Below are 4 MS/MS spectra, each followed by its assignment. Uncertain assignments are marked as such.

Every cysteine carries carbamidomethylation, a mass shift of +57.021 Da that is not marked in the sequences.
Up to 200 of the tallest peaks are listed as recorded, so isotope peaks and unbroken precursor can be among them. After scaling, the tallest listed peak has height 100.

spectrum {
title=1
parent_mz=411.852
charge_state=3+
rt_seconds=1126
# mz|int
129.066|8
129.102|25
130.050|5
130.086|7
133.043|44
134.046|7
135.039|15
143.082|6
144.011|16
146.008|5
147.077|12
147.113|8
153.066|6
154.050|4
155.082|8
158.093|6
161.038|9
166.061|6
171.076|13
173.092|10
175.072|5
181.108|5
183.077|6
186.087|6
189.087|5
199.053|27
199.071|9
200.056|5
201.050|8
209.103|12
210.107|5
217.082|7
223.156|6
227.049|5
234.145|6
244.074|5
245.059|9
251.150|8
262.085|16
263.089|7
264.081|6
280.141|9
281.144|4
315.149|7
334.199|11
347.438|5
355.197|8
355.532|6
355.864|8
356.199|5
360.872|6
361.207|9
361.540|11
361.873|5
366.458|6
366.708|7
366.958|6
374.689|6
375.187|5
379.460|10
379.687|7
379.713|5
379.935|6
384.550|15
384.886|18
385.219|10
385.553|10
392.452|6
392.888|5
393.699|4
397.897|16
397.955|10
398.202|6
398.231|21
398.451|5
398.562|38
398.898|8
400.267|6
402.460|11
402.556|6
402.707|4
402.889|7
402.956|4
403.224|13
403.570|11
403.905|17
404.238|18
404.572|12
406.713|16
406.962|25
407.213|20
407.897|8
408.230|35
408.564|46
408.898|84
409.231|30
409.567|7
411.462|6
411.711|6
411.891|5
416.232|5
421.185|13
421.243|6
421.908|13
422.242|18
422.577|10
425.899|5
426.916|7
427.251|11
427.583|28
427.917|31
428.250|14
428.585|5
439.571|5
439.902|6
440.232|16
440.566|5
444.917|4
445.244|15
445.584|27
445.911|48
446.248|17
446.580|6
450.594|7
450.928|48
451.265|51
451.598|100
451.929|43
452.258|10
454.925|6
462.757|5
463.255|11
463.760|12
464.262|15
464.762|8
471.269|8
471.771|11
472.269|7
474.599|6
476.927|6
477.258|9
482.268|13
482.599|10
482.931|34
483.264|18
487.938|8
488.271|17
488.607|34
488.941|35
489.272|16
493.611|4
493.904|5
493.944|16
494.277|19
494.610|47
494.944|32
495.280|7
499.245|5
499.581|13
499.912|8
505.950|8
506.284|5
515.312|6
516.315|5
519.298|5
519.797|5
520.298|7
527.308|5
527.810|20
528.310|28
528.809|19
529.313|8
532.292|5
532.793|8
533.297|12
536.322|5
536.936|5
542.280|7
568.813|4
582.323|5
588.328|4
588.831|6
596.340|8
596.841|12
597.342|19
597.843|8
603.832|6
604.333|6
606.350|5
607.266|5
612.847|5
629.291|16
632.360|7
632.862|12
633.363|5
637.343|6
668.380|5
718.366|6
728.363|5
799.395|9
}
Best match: SSEMAVHEESK (80%)
Peak assignments: y1 at 147.113; y2 at 234.145; y5 at 629.291; y5++ at 315.149; y6 at 728.363; y7 at 799.395; b2 at 175.072; y1-H2O at 129.102; y1-NH3 at 130.086; y3-H2O++ at 173.092; a2 at 147.077

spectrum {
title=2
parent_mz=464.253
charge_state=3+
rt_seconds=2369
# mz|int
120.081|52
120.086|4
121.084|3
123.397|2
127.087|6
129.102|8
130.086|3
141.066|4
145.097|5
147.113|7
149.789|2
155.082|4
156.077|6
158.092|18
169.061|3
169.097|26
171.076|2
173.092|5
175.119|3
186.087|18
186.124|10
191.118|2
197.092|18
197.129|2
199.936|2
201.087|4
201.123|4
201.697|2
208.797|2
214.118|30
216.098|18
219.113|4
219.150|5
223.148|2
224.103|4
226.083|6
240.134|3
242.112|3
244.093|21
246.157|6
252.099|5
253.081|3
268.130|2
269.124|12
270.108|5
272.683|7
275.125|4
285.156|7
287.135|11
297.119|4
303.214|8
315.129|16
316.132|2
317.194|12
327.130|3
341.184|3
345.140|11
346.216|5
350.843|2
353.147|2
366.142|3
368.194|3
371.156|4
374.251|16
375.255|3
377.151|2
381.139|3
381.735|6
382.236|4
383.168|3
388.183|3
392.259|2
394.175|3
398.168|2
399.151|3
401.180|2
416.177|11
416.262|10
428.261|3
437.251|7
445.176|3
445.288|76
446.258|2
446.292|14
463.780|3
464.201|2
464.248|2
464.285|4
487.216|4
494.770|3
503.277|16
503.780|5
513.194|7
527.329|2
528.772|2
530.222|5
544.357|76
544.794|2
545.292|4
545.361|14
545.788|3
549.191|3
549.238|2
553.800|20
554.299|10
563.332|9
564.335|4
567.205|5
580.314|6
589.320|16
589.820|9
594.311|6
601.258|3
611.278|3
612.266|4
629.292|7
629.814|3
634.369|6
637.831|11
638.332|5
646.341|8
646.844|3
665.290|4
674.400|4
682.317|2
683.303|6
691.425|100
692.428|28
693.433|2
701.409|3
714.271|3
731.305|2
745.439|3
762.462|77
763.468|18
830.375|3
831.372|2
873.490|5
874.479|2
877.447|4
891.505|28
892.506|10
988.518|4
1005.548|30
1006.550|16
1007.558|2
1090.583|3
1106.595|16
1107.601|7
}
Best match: VNATNEAFVAARK (99%)
Bonds covered: 12 of 12; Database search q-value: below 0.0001
Peak assignments: y1 at 147.113; y2 at 303.214; y3 at 374.251; y4 at 445.288; y4++ at 223.148; y5 at 544.357; y5++ at 272.683; y6 at 691.425; y6++ at 346.216; y7 at 762.462; y7++ at 381.735; y8 at 891.505; y8++ at 446.258; y9 at 1005.548; y9++ at 503.277; y10 at 1106.595; y10++ at 553.800; y11++ at 589.320; y12++ at 646.341; b2 at 214.118; b3 at 285.156; b6 at 629.292; y1-H2O at 129.102; y1-NH3 at 130.086; y4-NH3 at 428.261; y5-NH3 at 527.329; y6-NH3 at 674.400; y7-NH3 at 745.439; y8-H2O at 873.490; y8-NH3 at 874.479; y8-H2O++ at 437.251; y9-NH3 at 988.518; y10-H2O++ at 544.794; y10-NH3++ at 545.292; y11-H2O++ at 580.314; y12-NH3++ at 637.831; b2-NH3 at 197.092; b3-NH3 at 268.130; b4-H2O at 368.194; b6-H2O at 611.278; b6-NH3 at 612.266; b7-H2O at 682.317; b7-NH3 at 683.303; b8-NH3 at 830.375; a2 at 186.124; int(AT-CO) at 145.097; int(AT-H2O) at 155.082; int(NA-CO) at 158.092; int(AT) at 173.092; int(NA) at 186.087; int(AF-CO) at 191.118; int(EA) at 201.087; int(TN) at 216.098; int(AF) at 219.113; int(NE-H2O) at 226.083; int(NE) at 244.093; int(NAT-H2O) at 269.124; int(NAT) at 287.135; int(NEA-H2O) at 297.119; int(NEA) at 315.129; int(TNE-H2O) at 327.130; int(TNE) at 345.140; int(NATN) at 401.180; int(ATNE) at 416.177; imm(F) at 120.081; imm(F) isotope at 121.084; int(NEA) isotope at 316.132; y3 isotope at 375.255; y7++ isotope at 382.236; y4 isotope at 446.292; y9++ isotope at 503.780; y5 isotope at 545.361; y10++ isotope at 554.299; y11++ isotope at 589.820; y12-NH3++ isotope at 638.332; y12++ isotope at 646.844; y6 isotope at 692.428; y6 2nd isotope at 693.433; y7 isotope at 763.468; b8-NH3 isotope at 831.372; y8 isotope at 892.506; y9 isotope at 1006.550; y9 2nd isotope at 1007.558; y10 isotope at 1107.601

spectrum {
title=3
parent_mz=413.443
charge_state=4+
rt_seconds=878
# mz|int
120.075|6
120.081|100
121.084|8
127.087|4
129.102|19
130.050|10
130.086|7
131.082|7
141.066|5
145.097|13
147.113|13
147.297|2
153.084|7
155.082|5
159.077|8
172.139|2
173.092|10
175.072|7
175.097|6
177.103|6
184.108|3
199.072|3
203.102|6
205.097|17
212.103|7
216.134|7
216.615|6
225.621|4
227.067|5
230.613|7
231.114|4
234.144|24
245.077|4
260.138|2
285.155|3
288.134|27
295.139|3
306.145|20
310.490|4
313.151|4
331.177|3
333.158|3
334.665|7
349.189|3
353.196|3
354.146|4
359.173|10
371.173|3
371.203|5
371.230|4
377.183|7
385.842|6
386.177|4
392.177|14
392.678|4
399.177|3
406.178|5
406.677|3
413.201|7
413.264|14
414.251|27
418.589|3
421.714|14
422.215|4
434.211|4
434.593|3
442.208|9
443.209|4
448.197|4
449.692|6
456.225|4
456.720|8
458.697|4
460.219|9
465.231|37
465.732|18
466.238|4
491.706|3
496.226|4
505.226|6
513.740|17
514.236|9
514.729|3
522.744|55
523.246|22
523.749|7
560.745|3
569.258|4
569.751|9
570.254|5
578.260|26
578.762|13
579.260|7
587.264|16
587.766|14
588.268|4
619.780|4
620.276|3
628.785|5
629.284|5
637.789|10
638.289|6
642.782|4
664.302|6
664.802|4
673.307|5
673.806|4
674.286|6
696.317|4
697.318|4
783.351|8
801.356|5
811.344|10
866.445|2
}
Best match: FGTATEDSSNRNHSK (99%)
Bonds covered: 10 of 14; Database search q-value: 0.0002
Peak assignments: y1 at 147.113; y2 at 234.144; y3 at 371.203; y7++ at 421.714; y8++ at 465.231; y8+++ at 310.490; y9++ at 522.744; y10++ at 587.264; y11++ at 637.789; y12++ at 673.307; b2 at 205.097; b3 at 306.145; b4 at 377.183; y1-H2O at 129.102; y1-NH3 at 130.086; y2-H2O at 216.134; y3-H2O at 353.196; y8-H2O++ at 456.225; y8-NH3++ at 456.720; y9-H2O++ at 513.740; y10-H2O++ at 578.260; y11-H2O++ at 628.785; y12-H2O++ at 664.302; b3-H2O at 288.134; b4-H2O at 359.173; b5-H2O at 460.219; a2 at 177.103; a4 at 349.189; int(GT-CO) at 131.082; int(GT-H2O) at 141.066; int(TA-CO) at 145.097; int(TA-H2O) at 155.082; int(GT) at 159.077; int(TA) at 173.092; int(SS) at 175.072; int(ED-H2O) at 227.067; int(ED) at 245.077; imm(F) at 120.081; imm(F) isotope at 121.084; y7++ isotope at 422.215; y8++ isotope at 465.732; y8++ 2nd isotope at 466.238; y9++ isotope at 523.246; y9++ 2nd isotope at 523.749; y10-H2O++ isotope at 578.762; y10-H2O++ 2nd isotope at 579.260; y10++ isotope at 587.766; y10++ 2nd isotope at 588.268; y11-H2O++ isotope at 629.284; y11++ isotope at 638.289; y12-H2O++ isotope at 664.802; y12++ isotope at 673.806

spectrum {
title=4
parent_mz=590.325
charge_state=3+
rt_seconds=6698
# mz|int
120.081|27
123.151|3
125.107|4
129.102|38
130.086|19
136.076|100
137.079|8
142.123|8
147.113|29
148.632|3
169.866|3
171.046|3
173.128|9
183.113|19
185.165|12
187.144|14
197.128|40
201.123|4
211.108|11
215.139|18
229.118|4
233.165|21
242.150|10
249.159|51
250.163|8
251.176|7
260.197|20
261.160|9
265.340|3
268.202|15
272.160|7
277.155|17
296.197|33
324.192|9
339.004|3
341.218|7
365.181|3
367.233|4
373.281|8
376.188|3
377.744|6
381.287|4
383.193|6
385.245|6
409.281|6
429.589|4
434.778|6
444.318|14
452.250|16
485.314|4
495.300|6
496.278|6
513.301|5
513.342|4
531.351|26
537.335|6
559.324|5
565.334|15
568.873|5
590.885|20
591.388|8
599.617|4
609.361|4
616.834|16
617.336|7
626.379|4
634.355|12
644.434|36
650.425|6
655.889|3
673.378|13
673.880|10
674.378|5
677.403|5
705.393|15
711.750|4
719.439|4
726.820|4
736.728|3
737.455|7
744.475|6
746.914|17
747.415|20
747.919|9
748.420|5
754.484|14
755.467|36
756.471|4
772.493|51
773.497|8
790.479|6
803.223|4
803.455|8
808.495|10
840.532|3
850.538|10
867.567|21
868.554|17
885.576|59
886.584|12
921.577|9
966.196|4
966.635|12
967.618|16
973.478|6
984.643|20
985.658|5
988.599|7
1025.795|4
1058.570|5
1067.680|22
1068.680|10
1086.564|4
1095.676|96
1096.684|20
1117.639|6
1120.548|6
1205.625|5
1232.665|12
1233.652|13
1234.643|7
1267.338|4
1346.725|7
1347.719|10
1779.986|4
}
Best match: YLFLDEMLTRNLIK (98%)
Bonds covered: 10 of 13; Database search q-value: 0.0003
Peak assignments: y1 at 147.113; y2 at 260.197; y3 at 373.281; y3++ at 187.144; y6 at 744.475; y8 at 988.599; y9 at 1117.639; y9++ at 559.324; y10 at 1232.665; y10++ at 616.834; y11++ at 673.378; y12++ at 746.914; y13++ at 803.455; b2 at 277.155; y1-H2O at 129.102; y1-NH3 at 130.086; y7-NH3 at 840.532; a2 at 249.159; int(NLI) at 341.218; int(FLD) at 376.188; imm(F) at 120.081; imm(Y) at 136.076; imm(Y) isotope at 137.079; a2 isotope at 250.163; y10++ isotope at 617.336; y11++ isotope at 673.880; y11++ 2nd isotope at 674.378; y12++ isotope at 747.415; y12++ 2nd isotope at 747.919; y12++ 3rd isotope at 748.420

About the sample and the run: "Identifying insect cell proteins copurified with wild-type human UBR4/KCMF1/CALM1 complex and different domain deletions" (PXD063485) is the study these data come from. The origin of the sample is Trichoplusia ni. Sample conditions: strain: High Five cells; material: purified recombinant human UBR4/KCMF1/CALM1 complex with copurified insect proteins; extract: HisTrap affinity and size-exclusion purification. Digestion protease: trypsin. Note that the data were acquired on Orbitrap Exploris 480 with HCD fragmentation.